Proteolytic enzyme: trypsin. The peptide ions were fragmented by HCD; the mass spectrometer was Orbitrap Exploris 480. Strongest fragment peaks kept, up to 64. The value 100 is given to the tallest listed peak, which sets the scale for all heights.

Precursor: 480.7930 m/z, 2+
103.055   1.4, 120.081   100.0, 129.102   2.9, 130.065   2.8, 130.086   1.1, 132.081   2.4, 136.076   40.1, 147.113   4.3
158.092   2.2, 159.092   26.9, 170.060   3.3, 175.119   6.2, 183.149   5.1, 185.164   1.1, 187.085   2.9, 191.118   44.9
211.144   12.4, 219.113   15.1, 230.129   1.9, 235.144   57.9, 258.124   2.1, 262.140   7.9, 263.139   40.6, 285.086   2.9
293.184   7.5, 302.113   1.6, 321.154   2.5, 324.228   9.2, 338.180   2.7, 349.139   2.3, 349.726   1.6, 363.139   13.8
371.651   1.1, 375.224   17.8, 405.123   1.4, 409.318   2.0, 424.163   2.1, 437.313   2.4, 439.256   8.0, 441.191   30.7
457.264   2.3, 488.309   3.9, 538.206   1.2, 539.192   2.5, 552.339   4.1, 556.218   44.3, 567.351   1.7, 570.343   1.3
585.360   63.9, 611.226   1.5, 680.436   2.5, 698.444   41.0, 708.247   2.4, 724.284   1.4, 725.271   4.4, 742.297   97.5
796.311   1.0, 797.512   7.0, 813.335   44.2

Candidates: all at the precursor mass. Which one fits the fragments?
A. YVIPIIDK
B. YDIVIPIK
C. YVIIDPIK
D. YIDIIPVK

Selected: A, YVIPIIDK. b and y ions matched to peaks: 10 for A, 2 for B, 7 for C and 2 for D.

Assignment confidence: 0.99
What each peak is: y1-H2O 129.102; y1-NH3 130.086; immonium Y 136.076; y1 147.113; a2 235.144; y2 262.140; b2 263.139; y5²⁺ 293.184; int. IPI 324.228; y6²⁺ 349.726; y3 375.224; int. IPII 437.313; int. PIID 439.256; y4 488.309; y5-H2O 567.351; y5 585.360; y6-H2O 680.436; y6 698.444; y7 797.512
Likely also present: FAWDCYR (2+, m/z 480.71): y1 175.119; b2 219.113; y2 338.180; y3 441.191; y4 556.218; y5 742.297; y6 813.335